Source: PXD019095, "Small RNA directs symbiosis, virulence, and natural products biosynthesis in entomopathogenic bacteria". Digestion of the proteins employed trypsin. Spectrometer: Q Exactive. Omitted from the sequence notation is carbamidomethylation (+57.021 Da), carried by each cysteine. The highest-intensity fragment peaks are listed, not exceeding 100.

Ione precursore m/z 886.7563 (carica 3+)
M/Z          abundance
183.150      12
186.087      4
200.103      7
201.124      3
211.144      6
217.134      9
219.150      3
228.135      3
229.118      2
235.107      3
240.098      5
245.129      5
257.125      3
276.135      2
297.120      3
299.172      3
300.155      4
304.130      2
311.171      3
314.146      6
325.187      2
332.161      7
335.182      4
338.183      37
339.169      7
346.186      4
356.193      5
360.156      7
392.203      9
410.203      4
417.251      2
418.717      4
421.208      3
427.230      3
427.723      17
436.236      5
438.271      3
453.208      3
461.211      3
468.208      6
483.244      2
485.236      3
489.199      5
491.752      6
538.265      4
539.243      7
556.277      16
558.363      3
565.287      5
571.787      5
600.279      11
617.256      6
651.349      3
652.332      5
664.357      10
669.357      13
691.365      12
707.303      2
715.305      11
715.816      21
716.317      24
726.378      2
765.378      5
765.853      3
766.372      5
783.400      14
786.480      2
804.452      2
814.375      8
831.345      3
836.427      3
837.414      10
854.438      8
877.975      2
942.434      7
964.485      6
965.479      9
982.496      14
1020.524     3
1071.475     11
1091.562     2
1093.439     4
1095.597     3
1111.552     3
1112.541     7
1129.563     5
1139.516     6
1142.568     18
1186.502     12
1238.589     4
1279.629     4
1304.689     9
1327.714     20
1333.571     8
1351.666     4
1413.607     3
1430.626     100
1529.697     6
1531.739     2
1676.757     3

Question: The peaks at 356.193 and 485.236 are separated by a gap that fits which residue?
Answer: Taking the difference yields 129.043, in agreement with glutamate (E), residue mass 129.043.

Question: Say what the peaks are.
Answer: y2 +YR at 338.183 | y3 +D at 453.208 | y4 +F at 600.279 | y5 +D at 715.305 | y6 +V at 814.375 | y7 +Q at 942.434 | y8 +E at 1071.475 | y9 +D at 1186.502 | y10 +F at 1333.571 | y11 +P at 1430.626 | y11²⁺ at 715.816 | y12 +V at 1529.697 | y13 +F at 1676.757 | b2 +QQ at 257.125 | b3 +V at 356.193 | b4 +E at 485.236 | b5 +A at 556.277 | b6 +L at 669.357 | b7 +N at 783.400 | b8 +A at 854.438 | b9 +Q at 982.496 | b10 +F at 1129.563 | y11-NH3 at 1413.607 | y11-NH3²⁺ at 707.303 | b2-NH3 at 240.098 | b3-NH3 at 339.169 | b4-NH3 at 468.208 | b5-H2O at 538.265 | b5-NH3 at 539.243 | b6-H2O at 651.349 | b6-NH3 at 652.332 | b7-NH3 at 766.372 | b8-H2O at 836.427 | b8-NH3 at 837.414 | b9-H2O at 964.485 | b9-NH3 at 965.479 | b10-H2O at 1111.552 | b10-NH3 at 1112.541 | internal NA at 186.087 | internal AQ at 200.103 | internal VE-CO at 201.124 | internal PF-CO at 217.134 | internal QV at 228.135 | internal VE at 229.118 | internal PF at 245.129 | internal QF at 276.135 | internal ALN at 299.172 | internal VEA at 300.155 | internal NAQ at 314.146 | internal PFD at 360.156 | internal LNAQ at 427.230 | internal NAQF at 461.211 | internal PFDE at 489.199 | internal PFDEQ at 617.256 | internal PFDEQV at 716.317

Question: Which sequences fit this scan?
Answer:
- QQVEALNAQFVPFDEQVDFDYR (prob. 0.99)